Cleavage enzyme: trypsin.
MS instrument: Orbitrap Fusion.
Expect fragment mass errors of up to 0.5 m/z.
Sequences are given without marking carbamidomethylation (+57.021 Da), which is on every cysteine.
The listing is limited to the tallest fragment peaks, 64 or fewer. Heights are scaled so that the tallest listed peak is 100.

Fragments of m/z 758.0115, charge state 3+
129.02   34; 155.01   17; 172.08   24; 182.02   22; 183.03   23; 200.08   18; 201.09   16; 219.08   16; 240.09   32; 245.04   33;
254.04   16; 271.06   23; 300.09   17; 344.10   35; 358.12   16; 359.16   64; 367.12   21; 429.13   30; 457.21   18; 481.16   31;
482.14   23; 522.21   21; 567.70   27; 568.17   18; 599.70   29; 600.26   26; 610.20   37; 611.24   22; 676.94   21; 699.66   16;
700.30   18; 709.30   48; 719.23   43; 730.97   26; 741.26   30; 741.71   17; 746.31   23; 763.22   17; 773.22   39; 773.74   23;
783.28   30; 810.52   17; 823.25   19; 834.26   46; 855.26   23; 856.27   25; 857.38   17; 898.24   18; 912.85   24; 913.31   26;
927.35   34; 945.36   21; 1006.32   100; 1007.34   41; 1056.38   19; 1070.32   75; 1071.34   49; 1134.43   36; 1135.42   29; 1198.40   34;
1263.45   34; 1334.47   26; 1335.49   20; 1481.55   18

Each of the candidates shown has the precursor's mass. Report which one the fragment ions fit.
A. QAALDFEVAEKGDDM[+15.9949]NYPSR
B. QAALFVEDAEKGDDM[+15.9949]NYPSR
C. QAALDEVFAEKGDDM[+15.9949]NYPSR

C

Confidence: 0.99
Peak identities: 172.08 is a2, 182.02 is b2-H2O, 183.03 is b2-NH3, 200.08 is b2, 254.04 is b3-NH3, 271.06 is b3, 359.16 is y3, 367.12 is b4-NH3, 481.16 is b5-H2O, 522.21 is y4, 599.70 is y10^2+, 610.20 is b6-H2O, 699.66 is y12^2+, 773.22 is y13^2+, 783.28 is y6, 823.25 is y14^2+, 856.27 is b8-H2O, 898.24 is y7, 927.35 is b9-H2O, 945.36 is b9, 1006.32 is b18^2+, 1056.38 is b10-H2O, 1070.32 is y9, 1071.34 is y9 iso1, 1198.40 is y10